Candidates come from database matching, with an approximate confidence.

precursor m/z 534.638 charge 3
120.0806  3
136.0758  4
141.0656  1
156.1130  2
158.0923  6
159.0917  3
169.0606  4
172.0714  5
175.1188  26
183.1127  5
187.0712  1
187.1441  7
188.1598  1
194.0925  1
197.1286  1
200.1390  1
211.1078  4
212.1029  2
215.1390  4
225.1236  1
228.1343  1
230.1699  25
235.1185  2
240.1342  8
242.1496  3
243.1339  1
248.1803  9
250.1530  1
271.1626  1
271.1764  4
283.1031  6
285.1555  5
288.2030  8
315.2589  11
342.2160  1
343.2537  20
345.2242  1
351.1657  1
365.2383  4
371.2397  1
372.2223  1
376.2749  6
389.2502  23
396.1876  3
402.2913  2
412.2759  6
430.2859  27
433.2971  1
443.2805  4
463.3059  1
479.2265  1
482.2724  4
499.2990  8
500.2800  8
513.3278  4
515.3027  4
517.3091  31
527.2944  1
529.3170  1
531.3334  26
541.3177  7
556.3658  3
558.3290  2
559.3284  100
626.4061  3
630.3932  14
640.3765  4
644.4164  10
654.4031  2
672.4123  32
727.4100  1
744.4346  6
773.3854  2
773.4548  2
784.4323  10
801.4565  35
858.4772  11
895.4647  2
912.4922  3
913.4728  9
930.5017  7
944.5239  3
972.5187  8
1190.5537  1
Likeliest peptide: [TMT6plex]-ISELEGNLQTLR, 0.99
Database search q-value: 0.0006
Fragment assignments:
158.0923: y1-NH3
169.0606: int(EG-H2O)
172.0714: int(GN)
175.1188: y1
187.0712: int(EG)
187.1441: int(TL-CO)
197.1286: int(TL-H2O)
200.1390: int(NL-CO)
215.1390: int(TL)
225.1236: int(EL-H2O)
228.1343: int(NL)
230.1699: intact tag
242.1496: int(LQ)
243.1339: int(EL)
250.1530: y4-H2O^2
271.1764: y2-NH3
285.1555: int(GNL)
288.2030: y2
315.2589: a1
343.2537: b1
371.2397: y3-H2O
372.2223: y3-NH3
389.2502: y3
402.2913: a2
412.2759: b2-H2O
430.2859: b2
499.2990: y4-H2O
500.2800: y4-NH3
517.3091: y4
531.3334: a3
541.3177: b3-H2O
559.3284: b3
630.3932: y5
644.4164: a4
654.4031: b4-H2O
672.4123: b4
727.4100: y6-NH3
744.4346: y6
773.4548: a5
784.4323: y7-NH3
801.4565: b5
858.4772: b6
912.4922: y8-H2O
913.4728: y8-NH3
930.5017: y8
944.5239: a7
972.5187: b7

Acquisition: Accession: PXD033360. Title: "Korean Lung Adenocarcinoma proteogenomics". The origin of the sample is Homo sapiens. Recorded for this sample: material: lung tissue; clinical group: never-smoker lung adenocarcinoma without EGFR or ALK alteration; extract: tryptic peptides, high-pH reversed-phase fraction, global proteome; fraction: 14. Digestion protease: trypsin. Acquired on Q Exactive with HCD.